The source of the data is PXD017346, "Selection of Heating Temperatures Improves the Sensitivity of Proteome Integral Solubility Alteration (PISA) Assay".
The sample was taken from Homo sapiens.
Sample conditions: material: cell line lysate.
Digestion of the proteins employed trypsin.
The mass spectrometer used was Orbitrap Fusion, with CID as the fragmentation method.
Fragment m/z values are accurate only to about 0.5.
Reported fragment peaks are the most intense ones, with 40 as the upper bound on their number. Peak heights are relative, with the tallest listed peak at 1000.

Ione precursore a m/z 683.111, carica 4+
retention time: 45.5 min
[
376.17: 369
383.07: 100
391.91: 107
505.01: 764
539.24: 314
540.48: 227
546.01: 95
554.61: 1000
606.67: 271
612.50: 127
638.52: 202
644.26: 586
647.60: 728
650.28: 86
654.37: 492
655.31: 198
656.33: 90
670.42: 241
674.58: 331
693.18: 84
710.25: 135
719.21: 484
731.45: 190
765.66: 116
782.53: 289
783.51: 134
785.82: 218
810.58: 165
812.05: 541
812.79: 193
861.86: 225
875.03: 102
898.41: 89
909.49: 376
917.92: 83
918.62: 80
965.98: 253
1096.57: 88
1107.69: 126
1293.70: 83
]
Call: (+229.16)-ALGT(-18.01)PNNEVWPEVESLQDYK(+229.16) [55%] or (+229.16)-ALGTPNNE(-18.01)VWPEVESLQDYK(+229.16) [25%]
The site of the modification is ambiguous.
Observed mass: 2728.415 Da
Ion assignments, assuming the first:
  376.17 y1
  391.91 y4^2
  505.01 b8^2
  539.24 y2
  554.61 b9^2 or b4
  638.52 b10-H2O^2
  647.60 b10^2
  654.37 y3
  655.31 y3 13C
  670.42 y9^2
  719.21 y10^2
  782.53 y4
  783.51 y4 13C
  812.05 y11^2
  861.86 y12^2
  917.92 b15^2
  1107.69 b9
  1293.70 b10